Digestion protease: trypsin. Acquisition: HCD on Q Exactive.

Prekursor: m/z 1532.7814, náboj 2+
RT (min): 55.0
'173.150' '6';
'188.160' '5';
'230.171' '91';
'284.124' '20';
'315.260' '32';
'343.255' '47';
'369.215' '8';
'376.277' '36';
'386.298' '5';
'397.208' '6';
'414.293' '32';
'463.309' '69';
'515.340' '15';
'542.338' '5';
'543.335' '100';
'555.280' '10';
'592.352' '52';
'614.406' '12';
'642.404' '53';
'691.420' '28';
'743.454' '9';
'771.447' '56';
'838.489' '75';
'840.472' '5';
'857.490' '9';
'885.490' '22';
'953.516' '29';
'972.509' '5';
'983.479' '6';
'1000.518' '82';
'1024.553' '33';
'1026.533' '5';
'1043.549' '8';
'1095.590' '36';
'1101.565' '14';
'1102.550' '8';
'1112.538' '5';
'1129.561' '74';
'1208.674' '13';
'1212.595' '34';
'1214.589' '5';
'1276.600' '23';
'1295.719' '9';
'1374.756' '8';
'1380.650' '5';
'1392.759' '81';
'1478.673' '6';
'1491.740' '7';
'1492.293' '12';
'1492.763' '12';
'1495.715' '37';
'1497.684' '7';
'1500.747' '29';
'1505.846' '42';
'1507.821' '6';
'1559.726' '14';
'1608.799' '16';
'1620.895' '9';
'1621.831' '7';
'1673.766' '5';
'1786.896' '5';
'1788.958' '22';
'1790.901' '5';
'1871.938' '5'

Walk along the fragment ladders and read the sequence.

The uncharged mass of the precursor at m/z 1532.7814 (2+) is 3063.548 Da.

y ladder, starting at 19.018 for water plus a proton, read from the C-terminus:
y1 376.277: +357.259 = K(+229.16)
y2 463.309: +87.032 = S
y3 592.352: +129.043 = E
y4 691.420: +99.068 = V
y5 838.489: +147.069 = F
y6 953.516: +115.027 = D
y7 1024.553: +71.037 = A
y8 1095.590: +71.037 = A
y9 1208.674: +113.084 = L/I
y10 1295.719: +87.045 = S
y11 1392.759: +97.040 = P
y12 1505.846: +113.087 = L/I
y ion 1788.958: +283.112 = unidentified residues
MH+ - last y ion: 1275.60 = unidentified residues

b ladder as read from the N-terminus, with a proton (1.007) as the base:
b1 343.255: +342.248 = L/I with the terminal +229.16
b2 414.293: +71.038 = A
b3 543.335: +129.042 = E
b4 642.404: +99.069 = V
b5 771.447: +129.043 = E
b6 885.490: +114.043 = N
b7 1000.518: +115.028 = D
b8 1129.561: +129.043 = E
b9 1276.600: +147.039 = M(+15.99)
b ion 1559.726: +283.126 = a gap that fits P + W (order open)

From these steps alone: [TMT6plex]-LAEVENDEM[Oxidation][283.126 Da]LPSLAADFVESK[TMT6plex]. Leu and Ile weigh the same, so both are written L.

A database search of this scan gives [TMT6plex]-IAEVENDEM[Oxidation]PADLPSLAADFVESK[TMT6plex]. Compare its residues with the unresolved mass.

PAD accounts for the 283.126 gap (calc. 283.117).
The peptide's calculated mass is 3063.536 Da.

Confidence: 0.99
Peak annotations: 230.171 [cleaved tag], 284.124 [internal-PAD], 315.260 [a_1], 343.255 [b_1], 369.215 [internal-PSLA], 376.277 [y_1], 386.298 [a_2], 397.208 [internal-PADL], 414.293 [b_2], 463.309 [y_2], 515.340 [a_3], 543.335 [b_3], 555.280 [internal-PSLAAD], 592.352 [y_3], 614.406 [a_4], 642.404 [b_4], 691.420 [y_4], 743.454 [a_5], 771.447 [b_5], 838.489 [y_5], 857.490 [a_6], 885.490 [b_6], 953.516 [y_6], 1000.518 [b_7], 1024.553 [y_7], 1095.590 [y_8], 1101.565 [a_8], 1112.538 [b_8-NH3], 1129.561 [b_8], 1208.674 [y_9], 1212.595 [b_9-CH4SO], 1276.600 [b_9], 1295.719 [y_10], 1374.756 [y_11-H2O], 1392.759 [y_11], 1495.715 [b_12-CH4SO], 1505.846 [y_12], 1559.726 [b_12], 1608.799 [b_13-CH4SO], 1788.958 [y_15]